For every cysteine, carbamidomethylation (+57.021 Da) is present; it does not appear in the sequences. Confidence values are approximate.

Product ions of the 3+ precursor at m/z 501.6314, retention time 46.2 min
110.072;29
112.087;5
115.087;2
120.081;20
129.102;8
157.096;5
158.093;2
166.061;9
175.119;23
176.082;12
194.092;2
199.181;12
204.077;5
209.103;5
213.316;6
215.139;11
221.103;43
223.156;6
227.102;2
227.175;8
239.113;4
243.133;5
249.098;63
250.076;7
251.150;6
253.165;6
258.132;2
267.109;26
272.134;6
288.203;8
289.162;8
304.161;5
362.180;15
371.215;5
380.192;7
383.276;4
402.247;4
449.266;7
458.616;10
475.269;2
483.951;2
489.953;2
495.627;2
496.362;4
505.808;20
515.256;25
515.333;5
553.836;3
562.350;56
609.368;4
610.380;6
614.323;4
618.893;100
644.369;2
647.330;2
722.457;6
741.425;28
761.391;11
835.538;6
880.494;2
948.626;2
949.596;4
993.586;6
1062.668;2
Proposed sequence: EHLILRPELINR (99%)
Modifications: none | Molecular formula: C67H115N21O18 | Calculated monoisotopic mass: 1501.8729 Da | Error: -0.3 ppm | Backbone bonds with an ion: 11 of 11 | Observed mass: 1501.872 Da
Assignments:
mz,ion
175.119,y(1)
289.162,y(2)
402.247,y(3)
515.333,y(4)
644.369,y(5)
741.425,y(6)
371.215,y(6)^2
449.266,y(7)^2
505.808,y(8)^2
562.350,y(9)^2
618.893,y(10)^2
458.616,y(11)^3
267.109,b(2)
380.192,b(3)
158.093,y(1)-NH3
272.134,y(2)-NH3
880.494,y(7)-NH3
993.586,y(8)-NH3
553.836,y(9)-NH3^2
610.380,y(10)-NH3^2
249.098,b(2)-H2O
362.180,b(3)-H2O
475.269,b(4)-H2O
239.113,a(2)
495.627,precursor-H2O^3
199.181,internal LI-CO
215.139,internal EL-CO
223.156,internal HL-CO
227.102,internal PE
227.175,internal LI
243.133,internal EL
251.150,internal HL
383.276,internal ILR
496.362,internal LILR
110.072,Imm-H
112.087,Imm-R-NH3

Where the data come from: Taxonomy: Dreissena polymorpha. Digestion of the proteins employed trypsin. Tandem mass spectra were obtained on Q Exactive HF.